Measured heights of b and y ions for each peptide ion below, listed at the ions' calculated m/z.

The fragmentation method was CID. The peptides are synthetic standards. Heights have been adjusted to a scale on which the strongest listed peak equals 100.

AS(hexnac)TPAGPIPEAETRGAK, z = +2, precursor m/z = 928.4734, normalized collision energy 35
431.27 1.0 y(4) / 479.75 2.0 y(9)(2+) / 532.32 10.0 y(5) / 584.82 4.0 y(11)(2+) / 613.33 11.0 y(12)(2+) / 631.29 1.0 b(5) /
648.85 3.0 y(13)(2+) / 661.36 3.0 y(6) / 688.31 7.0 b(6) / 697.38 100.0 y(14)(2+) / 732.40 13.0 y(7) / 747.90 19.0 y(15)(2+) /
819.90 1.0 b(15)(2+) / 855.42 1.0 b(16)(2+) / 861.44 1.0 y(8) / 892.95 5.0 y(16)(2+) / 898.45 4.0 b(8) / 958.50 57.0 y(9) /
1071.58 2.0 y(10) / 1168.63 18.0 y(11) / 1225.65 17.0 y(12) / 1296.69 3.0 y(13) / 1393.74 14.0 y(14) / 1709.83 2.0 b(16)

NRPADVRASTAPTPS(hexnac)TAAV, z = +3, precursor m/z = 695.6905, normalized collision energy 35
361.21 1.9 y(4) / 405.22 1.9 b(7)(2+) / 484.26 1.9 b(9)(2+) / 534.78 15.1 b(10)(2+) / 554.27 15.1 b(5) / 570.30 35.9 b(11)(2+) /
618.83 3.8 b(12)(2+) / 651.32 17.0 y(5) / 669.35 84.9 b(13)(2+) / 748.37 17.0 y(6) / 766.40 5.7 y(14)(2+) / 862.93 7.6 b(15)(2+) /
913.46 24.5 b(16)(2+) / 946.47 11.3 y(8) / 948.97 100.0 b(17)(2+) / 984.49 66.1 b(18)(2+) / 986.01 15.1 y(18)(2+) / 1017.51 3.8 y(9)

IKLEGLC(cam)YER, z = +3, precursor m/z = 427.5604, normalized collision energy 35
175.12 7.0 y(1) / 234.12 9.0 y(3)(2+) / 242.19 12.0 b(2) / 271.17 2.0 b(5)(2+) / 304.16 36.0 y(2) / 314.13 93.0 y(4)(2+) /
327.71 19.0 b(6)(2+) / 355.27 4.0 b(3) / 370.67 18.0 y(5)(2+) / 399.18 31.0 y(6)(2+) / 407.73 38.0 b(7)(2+) / 463.71 5.0 y(7)(2+) /
467.22 100.0 y(3) / 484.31 13.0 b(4) / 489.26 5.0 b(8)(2+) / 520.25 52.0 y(8)(2+) / 541.33 15.0 b(5) / 553.78 5.0 b(9)(2+) /
584.29 57.0 y(9)(2+) / 627.26 69.0 y(4) / 654.42 40.0 b(6) / 740.34 3.0 y(5) / 797.36 4.0 y(6) / 814.45 5.0 b(7)

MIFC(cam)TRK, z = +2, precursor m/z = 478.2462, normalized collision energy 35
147.11 1.0 y(1) / 245.13 18.0 b(2) / 282.65 2.0 y(4)(2+) / 303.21 2.0 y(2) / 356.18 61.0 y(5)(2+) / 392.20 4.0 b(3) /
404.26 10.0 y(3) / 405.19 3.0 b(6)(2+) / 412.73 21.0 y(6)(2+) / 564.29 26.0 y(4) / 711.36 100.0 y(5) / 809.38 7.0 b(6) /
824.44 8.0 y(6)

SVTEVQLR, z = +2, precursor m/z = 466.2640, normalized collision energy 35
175.12 3.0 y(1) / 187.11 29.0 b(2) / 288.20 14.0 y(2) / 373.21 58.0 y(6)(2+) / 416.26 17.0 y(3) / 417.20 11.0 b(4) /
422.75 2.0 y(7)(2+) / 515.33 19.0 y(4) / 516.27 12.0 b(5) / 644.37 17.0 y(5) / 745.42 100.0 y(6) / 757.41 3.0 b(7)

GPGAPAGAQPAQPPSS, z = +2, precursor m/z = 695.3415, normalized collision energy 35
283.14 2.0 b(4) / 290.13 5.0 y(3) / 387.19 82.0 y(4) / 451.23 1.0 b(6) / 515.25 3.0 y(5) / 579.29 5.0 b(8) /
683.34 12.0 y(7) / 707.35 13.0 b(9) / 811.39 5.0 y(8) / 875.44 5.0 b(11) / 939.45 2.0 y(10) / 1003.50 100.0 b(12) /
1107.54 6.0 y(12)